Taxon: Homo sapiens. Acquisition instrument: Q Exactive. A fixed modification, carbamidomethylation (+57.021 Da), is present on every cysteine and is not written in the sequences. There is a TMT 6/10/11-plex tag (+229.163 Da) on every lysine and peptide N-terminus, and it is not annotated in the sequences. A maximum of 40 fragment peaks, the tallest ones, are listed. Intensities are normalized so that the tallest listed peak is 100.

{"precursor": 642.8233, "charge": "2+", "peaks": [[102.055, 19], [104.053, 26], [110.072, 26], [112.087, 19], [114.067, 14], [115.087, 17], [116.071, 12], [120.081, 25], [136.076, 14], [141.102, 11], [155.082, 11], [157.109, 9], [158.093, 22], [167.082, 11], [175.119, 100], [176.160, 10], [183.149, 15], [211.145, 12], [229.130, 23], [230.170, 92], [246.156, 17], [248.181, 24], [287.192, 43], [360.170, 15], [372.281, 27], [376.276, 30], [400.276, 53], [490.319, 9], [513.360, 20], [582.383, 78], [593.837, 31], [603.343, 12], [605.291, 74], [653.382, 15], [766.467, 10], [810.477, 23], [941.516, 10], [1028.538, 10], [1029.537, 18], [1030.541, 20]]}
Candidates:
#1 GLIS(+79.97)PMMAR [secure]
Mods: phosphorylation on S4 | Elemental formula: C49[13C]4H95N13[15N]O16PS2 | Theoretical neutral mass: 1283.6334 Da | Precursor mass error: -1.1 ppm | Protein match: Zinc finger protein castor homolog 1 (CASZ1, Q86V15) | Measured neutral mass: 1283.632 Da
Peak identities: 175.119 y1; 246.156 y2; 605.291 y5; 287.192 b1; 400.276 b2; 513.360 b3; 157.109 y1-H2O; 158.093 y1-NH3; 229.130 y2-NH3; 360.170 y3-NH3; 582.383 b4-H3PO4; 810.477 b6-H3PO4; 941.516 b7-H3PO4; 372.281 a2; 593.837 precursor-H3PO4 2+; 104.053 immonium M; 112.087 immonium R-NH3; 230.170 whole tag